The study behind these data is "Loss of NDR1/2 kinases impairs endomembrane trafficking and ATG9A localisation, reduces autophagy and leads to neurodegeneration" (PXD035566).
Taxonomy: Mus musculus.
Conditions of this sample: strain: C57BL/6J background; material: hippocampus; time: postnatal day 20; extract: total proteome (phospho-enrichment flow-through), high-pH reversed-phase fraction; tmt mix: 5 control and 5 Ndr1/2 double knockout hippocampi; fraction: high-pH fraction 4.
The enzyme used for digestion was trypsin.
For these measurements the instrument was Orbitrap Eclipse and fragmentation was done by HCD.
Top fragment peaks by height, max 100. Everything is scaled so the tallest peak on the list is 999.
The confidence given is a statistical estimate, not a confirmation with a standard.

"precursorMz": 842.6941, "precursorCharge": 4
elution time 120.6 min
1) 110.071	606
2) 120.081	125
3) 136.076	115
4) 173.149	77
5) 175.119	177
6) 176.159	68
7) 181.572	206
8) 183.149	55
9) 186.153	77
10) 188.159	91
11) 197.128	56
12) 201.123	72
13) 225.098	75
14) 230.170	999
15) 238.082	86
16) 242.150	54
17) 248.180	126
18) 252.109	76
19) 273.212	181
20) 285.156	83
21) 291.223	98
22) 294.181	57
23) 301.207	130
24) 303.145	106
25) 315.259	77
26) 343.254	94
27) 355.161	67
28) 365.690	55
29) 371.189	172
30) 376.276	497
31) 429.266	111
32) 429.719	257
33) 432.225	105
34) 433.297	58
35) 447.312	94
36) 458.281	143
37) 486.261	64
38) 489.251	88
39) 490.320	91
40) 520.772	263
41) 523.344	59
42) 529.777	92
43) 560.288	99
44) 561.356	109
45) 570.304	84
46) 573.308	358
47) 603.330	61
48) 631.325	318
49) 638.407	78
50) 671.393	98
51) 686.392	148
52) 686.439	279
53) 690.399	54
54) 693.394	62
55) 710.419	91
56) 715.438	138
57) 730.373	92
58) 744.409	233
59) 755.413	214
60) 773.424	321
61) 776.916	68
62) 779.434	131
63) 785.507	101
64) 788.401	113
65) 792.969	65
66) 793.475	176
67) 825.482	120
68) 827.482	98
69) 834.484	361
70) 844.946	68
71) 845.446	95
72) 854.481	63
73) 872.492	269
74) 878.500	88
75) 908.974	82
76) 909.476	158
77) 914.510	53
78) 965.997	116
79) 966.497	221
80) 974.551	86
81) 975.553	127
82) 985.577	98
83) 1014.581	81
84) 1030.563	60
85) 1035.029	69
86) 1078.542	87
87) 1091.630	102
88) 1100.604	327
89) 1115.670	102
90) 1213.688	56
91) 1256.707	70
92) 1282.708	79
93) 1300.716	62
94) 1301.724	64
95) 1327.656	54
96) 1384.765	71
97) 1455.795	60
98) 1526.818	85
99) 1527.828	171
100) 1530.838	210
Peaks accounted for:
y(1) 376.276
y(2) 447.312
y(3) 561.356
y(4) 690.399
y(11)(2+) 788.401
y(12)(2+) 844.946
y(13)(2+) 908.974
y(14)(2+) 965.997
b(1) 343.254
b(2) 458.281
b(3) 573.308
b(4) 686.392
b(5) 773.424
b(6) 872.492
b(7) 985.577
b(8) 1100.604
b(9) 1213.688
b(10) 1300.716
y(6)-18 914.510
b(5)-18 755.413
b(6)-18 854.481
b(10)-18 1282.708
a(1) 315.259
Imm-H 110.071
tag ion 230.170
y(12)(2+) M+1 845.446
y(13)(2+) M+1 909.476
y(14)(2+) M+1 966.497
b(10) M+1 1301.724
Peptide call: [TMT6plex]-LDDLSVLDLSHNQLTEC[Carbamidomethyl]PRELENAK[TMT6plex]
Assignment confidence: high
Mods: a TMT 6/10/11-plex tag on the N-terminus, carbamidomethylation on C17 and a TMT 6/10/11-plex tag on K25; Elemental formula: C138[13C]8H241N37[15N]2O49S; Monoisotopic mass: 3366.7495 Da; Mass error: -0.7 ppm; Intensity explained: 42%; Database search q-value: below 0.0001; Source protein: Protein flightless-1 homolog (Flii, Q9JJ28); Protein's organism: Mus musculus; Precursor neutral mass: 3366.747 Da; Order not shown by the fragments: T15-L21